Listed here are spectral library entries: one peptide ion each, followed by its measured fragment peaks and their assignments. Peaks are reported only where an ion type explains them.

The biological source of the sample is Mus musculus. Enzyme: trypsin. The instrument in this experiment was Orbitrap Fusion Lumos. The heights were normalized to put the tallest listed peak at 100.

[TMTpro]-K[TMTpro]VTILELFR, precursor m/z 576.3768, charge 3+
    {175.120, 100%} "y1"
    {120.081, 71%} "F immonium"
    {582.407, 37%} "b5^2"
    {435.271, 35%} "y3"
    {646.931, 34%} "b6^2"
    {305.216, 29%} "intact tag"
    {990.605, 24%} "y8"
    {305.163, 22%} "y2-NH3"
    {469.325, 21%} "b3^2"
    {525.865, 19%} "b4^2"
    {158.094, 16%} "y1-NH3"
    {102.055, 14%} "E immonium"
    {112.087, 11%} "R-NH3 immonium"
Confidence: 99%